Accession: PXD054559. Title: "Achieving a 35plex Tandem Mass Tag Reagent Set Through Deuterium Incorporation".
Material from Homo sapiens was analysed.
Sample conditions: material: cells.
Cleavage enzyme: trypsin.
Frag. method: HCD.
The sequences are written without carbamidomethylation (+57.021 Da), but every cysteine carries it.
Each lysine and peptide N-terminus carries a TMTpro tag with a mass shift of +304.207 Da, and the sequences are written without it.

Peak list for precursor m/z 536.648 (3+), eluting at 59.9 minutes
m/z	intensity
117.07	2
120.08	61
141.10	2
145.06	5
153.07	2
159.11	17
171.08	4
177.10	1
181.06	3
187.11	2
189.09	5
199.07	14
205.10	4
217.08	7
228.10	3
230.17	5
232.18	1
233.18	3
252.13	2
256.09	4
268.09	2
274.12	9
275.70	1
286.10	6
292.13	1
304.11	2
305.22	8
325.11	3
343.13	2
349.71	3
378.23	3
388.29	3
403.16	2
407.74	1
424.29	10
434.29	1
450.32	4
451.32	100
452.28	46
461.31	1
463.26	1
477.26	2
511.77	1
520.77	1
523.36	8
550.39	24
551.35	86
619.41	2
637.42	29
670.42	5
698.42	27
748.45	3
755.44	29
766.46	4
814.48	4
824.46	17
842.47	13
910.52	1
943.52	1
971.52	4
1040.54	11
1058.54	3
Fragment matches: 451.32 [y1]; 551.35 [b2]; 120.08 [F immonium]; 452.28 [b1]; 755.44 [b4]; 637.42 [y3]; 698.42 [b3]; 550.39 [y2]; 824.46 [b5-H2O]; 159.11 [internal SV-CO]; 199.07 [internal SE-H2O]; 842.47 [b5]; 1040.54 [b7-H2O]; 424.29 [a1]; 274.12 [internal FGS-H2O]; 305.22 [intact tag]; 523.36 [a2]; 217.08 [internal SE]; 286.10 [internal SES-H2O]; 670.42 [a3]; 189.09 [internal SE-CO]; 145.06 [internal GS]; 971.52 [b6]; 814.48 [a5]; 205.10 [internal FG]; 766.46 [y4]; 748.45 [y4-H2O]; 1058.54 [b7]; 117.07 [internal GS-CO]; 187.11 [internal SV]; 619.41 [y3-H2O]; 304.11 [internal SES]; 292.13 [internal FGS]; 943.52 [a6]; 910.52 [y6]; 275.70 [y2++]; 434.29 [y1-NH3]; 177.10 [internal FG-CO]
Leading candidate: FVFGSESVK, secure, 99%
Modifications: only the fixed ones; Formula: C63[13C]14H120N12[15N]4O20; Calculated mass: 1606.9216 Da; Matched intensity: 91%; Cleavages seen: 8 of 8; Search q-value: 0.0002; Precursor neutral mass: 1606.922 Da; Order not fixed by the main ion series: none